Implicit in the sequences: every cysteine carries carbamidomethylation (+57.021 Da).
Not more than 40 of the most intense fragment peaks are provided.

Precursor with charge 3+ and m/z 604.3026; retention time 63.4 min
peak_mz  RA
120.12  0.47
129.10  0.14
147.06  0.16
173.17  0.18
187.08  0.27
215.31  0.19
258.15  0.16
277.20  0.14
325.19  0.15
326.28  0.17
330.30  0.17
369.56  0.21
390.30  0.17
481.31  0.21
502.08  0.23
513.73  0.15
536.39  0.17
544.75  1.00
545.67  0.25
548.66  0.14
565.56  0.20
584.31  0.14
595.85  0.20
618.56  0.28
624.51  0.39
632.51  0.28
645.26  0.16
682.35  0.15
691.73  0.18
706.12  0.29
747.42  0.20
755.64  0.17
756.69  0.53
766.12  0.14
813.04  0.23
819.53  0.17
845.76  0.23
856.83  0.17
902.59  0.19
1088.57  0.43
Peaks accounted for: 544.75 (y9++), 756.69 (y12++), 120.12 (imm F), 1088.57 (y9+), 618.56 (y10++), 187.08 (b2+), 813.04 (y13++), 747.42 (y12-H2O++), 215.31 (b4++), 691.73 (y11++), 856.83 (y14++), 258.15 (y2-H2O+), 147.06 (y1+), 129.10 (y1-H2O+), 766.12 (y6+)
Peptide: VSIEFFPPKTEEMEK
Assignment confidence: very high
Formula: C83H127N17O26S | Precursor error: +0.0 ppm | Explained intensity: 48% | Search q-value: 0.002 | Measured neutral mass: 1809.886 Da

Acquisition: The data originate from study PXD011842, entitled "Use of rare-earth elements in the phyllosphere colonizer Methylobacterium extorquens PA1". Sample from Methylorubrum extorquens PA1. The sample: strain: PA1; material: bacterial cells. The protein sample was treated with trypsin for digestion. The peptide ions were fragmented by HCD; the mass spectrometer was Orbitrap Fusion. Fragment tolerance: 0.5 m/z.